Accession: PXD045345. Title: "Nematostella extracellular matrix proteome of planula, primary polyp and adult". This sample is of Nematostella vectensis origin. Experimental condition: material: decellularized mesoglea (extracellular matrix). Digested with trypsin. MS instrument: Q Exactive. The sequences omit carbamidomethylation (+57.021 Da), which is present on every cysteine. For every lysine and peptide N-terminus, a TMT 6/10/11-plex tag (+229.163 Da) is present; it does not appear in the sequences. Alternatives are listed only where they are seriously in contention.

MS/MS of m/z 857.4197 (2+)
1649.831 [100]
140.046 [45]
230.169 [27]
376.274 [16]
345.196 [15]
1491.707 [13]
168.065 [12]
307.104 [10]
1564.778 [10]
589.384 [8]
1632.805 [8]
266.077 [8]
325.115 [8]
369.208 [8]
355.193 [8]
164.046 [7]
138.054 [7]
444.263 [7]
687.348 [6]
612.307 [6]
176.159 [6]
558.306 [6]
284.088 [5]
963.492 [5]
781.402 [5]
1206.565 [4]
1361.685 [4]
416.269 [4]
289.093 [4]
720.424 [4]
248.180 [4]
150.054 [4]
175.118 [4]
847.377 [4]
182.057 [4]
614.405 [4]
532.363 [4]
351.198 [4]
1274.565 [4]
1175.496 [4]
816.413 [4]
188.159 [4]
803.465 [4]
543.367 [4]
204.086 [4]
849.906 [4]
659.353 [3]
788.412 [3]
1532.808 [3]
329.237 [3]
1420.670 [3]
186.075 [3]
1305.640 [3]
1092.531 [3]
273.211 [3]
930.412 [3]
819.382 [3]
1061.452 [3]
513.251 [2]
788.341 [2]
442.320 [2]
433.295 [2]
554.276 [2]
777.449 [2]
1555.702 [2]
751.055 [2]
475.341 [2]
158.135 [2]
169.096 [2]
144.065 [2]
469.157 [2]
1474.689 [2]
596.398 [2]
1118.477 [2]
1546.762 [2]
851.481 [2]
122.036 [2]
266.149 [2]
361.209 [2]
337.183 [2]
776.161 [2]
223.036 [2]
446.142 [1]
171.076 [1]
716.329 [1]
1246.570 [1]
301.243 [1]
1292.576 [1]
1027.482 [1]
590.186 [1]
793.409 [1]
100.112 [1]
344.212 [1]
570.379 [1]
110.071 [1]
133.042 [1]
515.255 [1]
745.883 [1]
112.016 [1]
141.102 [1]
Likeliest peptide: DVNECM(ox)MGGVK 90%
Modified residues: oxidation on M6; Elemental formula: C64[13C]8H122N16[15N]2O23S3; Theoretical neutral mass: 1712.8301 Da; Bond coverage: 10 of 10; Protein: Uncharacterized protein (NEMVEDRAFT_v1g163197, A7RVK5); Location: 402-412; Neutral mass: 1712.825 Da; Stretches of unproven order: none
Peak assignments: 133.042 is immonium C(cam) | 230.169 is tag ion | 345.196 is b1 | 376.274 is y1 | 416.269 is a2 | 444.263 is b2 | 475.341 is y2 | 532.363 is y3 | 558.306 is b3 | 589.384 is y4 | 659.353 is a4 | 687.348 is b4 | 720.424 is y5 | 803.465 is y6-CH4SO | 819.382 is a5 | 847.377 is b5 | 930.412 is b6-CH4SO | 963.492 is y7-CH4SO | 1027.482 is y7 | 1061.452 is b7-CH4SO | 1092.531 is y8-CH4SO | 1118.477 is b8-CH4SO | 1175.496 is b9-CH4SO | 1274.565 is b10-CH4SO | 1305.640 is y10-CH4SO